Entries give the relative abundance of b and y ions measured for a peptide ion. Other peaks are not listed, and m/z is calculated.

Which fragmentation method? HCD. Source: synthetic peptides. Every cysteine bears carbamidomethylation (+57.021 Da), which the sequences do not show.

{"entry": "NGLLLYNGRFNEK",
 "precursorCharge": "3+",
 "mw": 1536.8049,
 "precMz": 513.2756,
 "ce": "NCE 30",
 "Mz": [147.11, 172.07, 276.16, 285.16, 432.72, 514.25, 570.79, 627.34, 683.88, 696.36, 712.39, 750.39, 864.43, 1027.50, 1140.58],
 "y": [197, 296, 32, 366, 83, 768, 924, 999, 103, 21, 232, 93, 203, 318, 72],
 "ann": ["y1", "b2", "y2", "b3", "y7^2", "y8^2", "y9^2", "y10^2", "y11^2", "b12^2", "y12^2", "y6", "y7", "y8", "y9"]}

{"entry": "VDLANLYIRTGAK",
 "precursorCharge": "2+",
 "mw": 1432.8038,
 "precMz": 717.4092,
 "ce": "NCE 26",
 "Mz": [147.11, 215.10, 218.15, 275.17, 328.19, 376.22, 399.22, 513.27, 518.30, 532.32, 553.82, 610.36, 626.35, 644.36, 645.40, 667.88, 789.41, 808.47, 921.55, 1035.59, 1058.60, 1106.63, 1159.65, 1216.67, 1219.72, 1287.71],
 "y": [137, 128, 51, 47, 255, 71, 103, 117, 138, 248, 189, 999, 112, 27, 220, 179, 47, 541, 251, 492, 71, 258, 45, 48, 52, 126],
 "ann": ["y1", "b2", "y2", "y3", "b3", "y4", "b4", "b5", "y9^2", "y5", "y10^2", "y11^2", "b6", "b12^2", "y6", "y12^2", "b7", "y7", "y8", "y9", "b9", "y10", "b10", "b11", "y11", "b12"]}

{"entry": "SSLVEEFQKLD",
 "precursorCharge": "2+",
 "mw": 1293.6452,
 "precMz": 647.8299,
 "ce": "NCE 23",
 "Mz": [134.04, 175.07, 247.13, 288.16, 375.22, 387.22, 454.72, 503.28, 504.26, 516.27, 524.77, 560.80, 581.31, 645.31, 650.35, 779.39, 792.38, 908.44, 920.44, 1007.50, 1048.53, 1120.59, 1161.61, 1207.62],
 "y": [54, 112, 251, 566, 383, 469, 9, 132, 48, 211, 286, 101, 69, 252, 283, 374, 138, 999, 351, 456, 430, 93, 47, 9],
 "ann": ["y1", "b2", "y2", "b3", "y3", "b4", "y7^2", "y4", "y8^2", "b5", "b9^2", "y9^2", "b10^2", "b6", "y5", "y6", "b7", "y7", "b8", "y8", "b9", "y9", "b10", "y10"]}

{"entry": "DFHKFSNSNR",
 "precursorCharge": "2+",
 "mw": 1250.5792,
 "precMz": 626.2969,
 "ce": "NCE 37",
 "Mz": [175.12, 289.16, 400.16, 426.72, 490.24, 495.25, 528.26, 568.78, 577.27, 724.34, 852.43, 989.49],
 "y": [180, 42, 197, 59, 60, 248, 66, 53, 270, 999, 643, 41],
 "ann": ["y1", "y2", "b3", "y7^2", "y4", "y8^2", "b4", "y9^2", "y5", "y6", "y7", "y8"]}

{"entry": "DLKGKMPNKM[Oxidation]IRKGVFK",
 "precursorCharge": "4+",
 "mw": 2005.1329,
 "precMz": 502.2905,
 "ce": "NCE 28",
 "Mz": [147.11, 229.12, 357.21, 445.26, 488.94, 497.80, 542.33, 550.65, 580.30, 593.35, 618.87, 620.68, 667.39, 673.37, 825.47],
 "y": [240, 115, 51, 321, 48, 898, 49, 608, 45, 999, 51, 283, 255, 48, 39],
 "ann": ["y1", "b2", "b3", "y11^3", "y12^3", "y8^2", "b5", "y14^3", "b10^2", "y15^3", "y10^2", "b16^3", "y11^2", "b6", "y14^2"]}